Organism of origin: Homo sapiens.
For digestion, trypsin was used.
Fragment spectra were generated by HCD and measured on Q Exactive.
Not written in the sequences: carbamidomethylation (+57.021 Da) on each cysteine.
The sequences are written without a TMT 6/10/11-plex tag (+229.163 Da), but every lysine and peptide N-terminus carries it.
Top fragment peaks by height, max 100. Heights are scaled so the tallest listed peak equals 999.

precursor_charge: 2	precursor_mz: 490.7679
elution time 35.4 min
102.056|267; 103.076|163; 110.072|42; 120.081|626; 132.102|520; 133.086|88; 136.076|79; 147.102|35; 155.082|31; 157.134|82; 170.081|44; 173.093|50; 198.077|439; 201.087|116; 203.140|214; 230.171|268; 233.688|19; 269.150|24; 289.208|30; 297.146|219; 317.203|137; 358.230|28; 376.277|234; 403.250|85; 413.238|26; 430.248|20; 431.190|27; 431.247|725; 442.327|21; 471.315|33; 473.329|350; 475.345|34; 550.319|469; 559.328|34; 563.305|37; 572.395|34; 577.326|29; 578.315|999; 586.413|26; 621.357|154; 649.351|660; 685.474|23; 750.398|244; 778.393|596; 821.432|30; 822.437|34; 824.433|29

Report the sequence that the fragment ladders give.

Taking the precursor at m/z 490.7679 with its charge of 2+, we get a neutral mass of 979.521 Da.

Beginning at a proton (1.007), read the b ions from the N-terminus:
b1 317.203: +316.196 = S with the terminal +229.16
b2 431.247: +114.044 = N
b3 578.315: +147.068 = F
b4 649.351: +71.036 = A
b5 778.393: +129.042 = E
What is left from the last b ion to MH+ less water: 184.12 = a gap that may be A + L/I (this step gives no order)

From these steps alone: SNFAE<184.12>.

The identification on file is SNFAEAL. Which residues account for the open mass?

AL weighs 184.121, for the gap of 184.12.
The peptide's calculated mass is 979.518 Da.

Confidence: very high, 98%
Ions assigned: 578.315 [b3], 431.247 [b2], 649.351 [b4], 120.081 [immonium F], 778.393 [b5], 132.102 [y1], 550.319 [a3], 230.171 [whole tag], 102.056 [immonium E], 750.398 [a5], 203.140 [y2], 621.357 [a4], 317.203 [b1], 201.087 [AE internal], 403.250 [a2], 173.093 [AE-CO internal], 289.208 [a1], 413.238 [b2-H2O]